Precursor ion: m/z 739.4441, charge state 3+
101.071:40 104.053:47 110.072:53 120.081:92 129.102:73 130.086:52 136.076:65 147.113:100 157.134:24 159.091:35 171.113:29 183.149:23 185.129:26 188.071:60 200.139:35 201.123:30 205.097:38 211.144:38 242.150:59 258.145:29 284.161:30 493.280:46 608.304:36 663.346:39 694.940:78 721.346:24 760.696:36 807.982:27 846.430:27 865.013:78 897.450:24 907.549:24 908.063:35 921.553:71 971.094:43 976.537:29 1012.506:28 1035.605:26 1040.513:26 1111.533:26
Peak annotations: 147.113 is y1 | 865.013 is b15(2+) | 694.940 is b12(2+) | 129.102 is y1-H2O | 921.553 is b16(2+) | 130.086 is y1-NH3 | 971.094 is b17(2+) | 258.145 is y2-H2O | 807.982 is b14(2+) | 1035.605 is b18(2+)
Putative peptide: RELRNLVPLLLAPENLVEK
Estimated probability: 90%
Elemental formula: C100H174N28O28
Calculated mass: 2215.3052 Da
Intensity explained: 34%
Backbone bonds with an ion: 6 of 18
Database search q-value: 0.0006
Protein's organism: Mus musculus

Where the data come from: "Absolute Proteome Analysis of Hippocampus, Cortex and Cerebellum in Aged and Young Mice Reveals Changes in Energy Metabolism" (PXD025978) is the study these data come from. Origin (species): Mus musculus. Conditions of this sample: strain: C57BL/10J; extract: SDS lysate, MED FASP LysC and trypsin digest. The digesting enzyme was trypsin. Fragmentation was carried out by HCD, with Q Exactive HF as the instrument.